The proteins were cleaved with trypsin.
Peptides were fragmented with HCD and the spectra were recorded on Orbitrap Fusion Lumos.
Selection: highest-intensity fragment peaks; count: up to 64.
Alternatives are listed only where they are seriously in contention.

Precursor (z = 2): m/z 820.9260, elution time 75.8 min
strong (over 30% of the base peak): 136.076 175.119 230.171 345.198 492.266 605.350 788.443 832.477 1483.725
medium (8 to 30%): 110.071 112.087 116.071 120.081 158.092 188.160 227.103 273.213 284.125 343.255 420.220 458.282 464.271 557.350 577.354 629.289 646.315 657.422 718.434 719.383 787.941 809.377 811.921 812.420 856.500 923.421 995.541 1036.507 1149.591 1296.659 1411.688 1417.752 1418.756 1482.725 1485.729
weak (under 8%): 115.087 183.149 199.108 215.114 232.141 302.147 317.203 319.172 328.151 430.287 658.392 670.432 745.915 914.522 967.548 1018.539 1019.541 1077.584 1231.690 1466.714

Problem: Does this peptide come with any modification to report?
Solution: Yes. To be listed: a TMT 6/10/11-plex tag on the N-terminus and deamidation on Q8.

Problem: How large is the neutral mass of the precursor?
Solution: 1639.837 Da, which is the difference m/z − 1.00728 multiplied by 2.

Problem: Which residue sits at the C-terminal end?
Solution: R, that is, arginine.

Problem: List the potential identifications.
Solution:
#1 [TMT6plex]-DFILNYPQ[Deamidated]TSGR (confidence 95%)

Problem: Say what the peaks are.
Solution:
| m/z | ion |
|---|---|
| 175.12 | y1 |
| 232.14 | y2 |
| 319.17 | y3 |
| 420.22 | y4 |
| 646.32 | y6 |
| 809.38 | y7 |
| 923.42 | y8 |
| 1036.51 | y9 |
| 1149.59 | y10 |
| 1296.66 | y11 |
| 345.20 | b1 |
| 492.27 | b2 |
| 605.35 | b3 |
| 718.43 | b4 |
| 832.48 | b5 |
| 995.54 | b6 |
| 158.09 | y1-NH3 |
| 215.11 | y2-NH3 |
| 302.15 | y3-NH3 |
| 629.29 | y6-NH3 |
| 317.20 | a1 |
| 464.27 | a2 |
| 577.35 | a3 |
| 967.55 | a6 |
| 811.92 | prec-H2O^2+ |
| 812.42 | prec-NH3^2+ |
| 199.11 | internal PQ[Deamidated]-CO |
| 227.10 | internal PQ[Deamidated] |
| 328.15 | internal PQ[Deamidated]T |
| 112.09 | R-NH3 immonium |
| 120.08 | F immonium |
| 136.08 | Y immonium |
| 230.17 | whole tag |

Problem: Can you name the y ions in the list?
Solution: y1, y2, y3, y4, y6, y7, y8, y9, y10 and y11.

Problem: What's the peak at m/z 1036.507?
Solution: The annotation at m/z 1036.507 is y9, which stands for the last 9 residues (LNYPQTSGR), charge 1+.

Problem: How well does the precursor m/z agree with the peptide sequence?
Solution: Calculated m/z 820.9277 implies an error of -2.1 ppm.